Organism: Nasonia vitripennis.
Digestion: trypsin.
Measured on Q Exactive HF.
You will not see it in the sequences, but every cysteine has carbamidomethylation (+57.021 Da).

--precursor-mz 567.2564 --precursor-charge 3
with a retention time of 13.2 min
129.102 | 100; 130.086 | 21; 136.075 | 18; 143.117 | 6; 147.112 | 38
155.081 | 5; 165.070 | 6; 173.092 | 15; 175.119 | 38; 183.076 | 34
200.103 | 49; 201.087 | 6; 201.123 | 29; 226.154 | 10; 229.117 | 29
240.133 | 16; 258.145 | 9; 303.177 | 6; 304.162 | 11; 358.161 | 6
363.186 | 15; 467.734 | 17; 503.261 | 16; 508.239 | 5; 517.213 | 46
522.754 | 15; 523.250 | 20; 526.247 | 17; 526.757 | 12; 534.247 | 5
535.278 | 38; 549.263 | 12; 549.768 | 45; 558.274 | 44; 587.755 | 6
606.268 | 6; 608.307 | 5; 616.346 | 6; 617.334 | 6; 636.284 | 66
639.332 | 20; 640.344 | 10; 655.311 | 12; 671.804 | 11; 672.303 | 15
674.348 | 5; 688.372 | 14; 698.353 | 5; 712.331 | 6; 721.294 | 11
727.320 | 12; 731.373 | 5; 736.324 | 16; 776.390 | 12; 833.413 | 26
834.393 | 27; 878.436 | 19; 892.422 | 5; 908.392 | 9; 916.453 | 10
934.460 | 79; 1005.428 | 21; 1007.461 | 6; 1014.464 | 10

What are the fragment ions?
175.12	y1 +R
304.16	y2 +E
698.35	y5 +HKE
587.76	y9 2+
636.28	y10 2+ +P
671.80	y11 2+ +A
736.32	y12 2+ +E
229.12	b2 +VE
358.16	b3 +E
526.25	b5 +AP
727.32	y12-H2O 2+
508.24	b5-H2O
201.12	a2
672.30	y11 2+ isotope

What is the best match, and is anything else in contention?
VEEAPCGCVHKEER (99%)

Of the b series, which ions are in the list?
b2, b3 and b5.

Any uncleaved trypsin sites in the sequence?
1: after K11.

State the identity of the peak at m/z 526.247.
The signal at m/z 526.247 corresponds to b5, namely the first 5 residues (VEEAP), charge 1+.

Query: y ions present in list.
y1, y2, y5, y9, y10, y11 and y12.